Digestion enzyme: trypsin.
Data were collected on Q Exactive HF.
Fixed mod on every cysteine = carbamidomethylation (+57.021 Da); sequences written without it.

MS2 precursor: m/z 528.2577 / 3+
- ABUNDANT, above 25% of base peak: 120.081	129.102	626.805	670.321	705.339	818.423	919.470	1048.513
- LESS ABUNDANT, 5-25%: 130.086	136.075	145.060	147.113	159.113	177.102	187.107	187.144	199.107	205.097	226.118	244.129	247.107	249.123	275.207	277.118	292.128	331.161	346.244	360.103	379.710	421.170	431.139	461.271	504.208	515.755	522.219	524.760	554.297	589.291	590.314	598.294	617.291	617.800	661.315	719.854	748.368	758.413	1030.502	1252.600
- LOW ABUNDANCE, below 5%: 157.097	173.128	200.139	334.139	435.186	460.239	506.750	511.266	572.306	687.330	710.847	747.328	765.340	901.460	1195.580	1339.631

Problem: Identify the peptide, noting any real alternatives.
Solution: {"SGVSGFETIDEDAKK": "confident"}

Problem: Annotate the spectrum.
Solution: 670.321 = y12++, 705.339 = y6+, 919.470 = y8+, 120.081 = imm F, 818.423 = y7+, 626.805 = y11++, 1048.513 = y9+, 129.102 = y1-H2O+, 590.314 = y5+, 244.129 = b3+, 145.060 = b2+, 598.294 = y10++, 292.128 = internal SGF, 661.315 = y12-H2O++, 719.854 = y13++, 346.244 = y3+, 177.102 = internal GF-CO, 277.118 = internal FE, 421.170 = internal SGFE, 461.271 = y4+, 515.755 = y9-H2O++, 1030.502 = y9-H2O+, 748.368 = y14++, 524.760 = y9++, 147.113 = y1+, 205.097 = internal GF, 187.107 = internal VS, 617.800 = y11-H2O++, 275.207 = y2+, 249.123 = internal FE-CO, 589.291 = y10-H2O++, 159.113 = internal VS-CO, 1252.600 = y11+, 331.161 = b4+, 130.086 = y1-NH3+, 226.118 = b3-H2O+, 360.103 = internal DED, 431.139 = internal DEDA, 460.239 = y8++, 747.328 = b8-H2O+, 765.340 = b8+, 334.139 = internal GFE, 901.460 = y8-H2O+, 1195.580 = y10+, 200.139 = internal AK, 435.186 = internal GFET, 687.330 = y6-H2O+, 710.847 = y13-H2O++, 157.097 = internal GV, 1339.631 = y12+, 572.306 = y5-H2O+

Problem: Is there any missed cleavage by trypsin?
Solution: Yes; the enzyme missed 1, after K14.

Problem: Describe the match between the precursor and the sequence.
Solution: Using the theoretical m/z of 528.2580, one obtains an error of -0.6 ppm.

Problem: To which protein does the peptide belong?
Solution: Uncharacterized protein (RI536_05905, A0AAP5PST8, Lactiplantibacillus pentosus), residues 29 to 43 (shared; other genes: 1).

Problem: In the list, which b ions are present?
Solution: b2, b3, b4 and b8.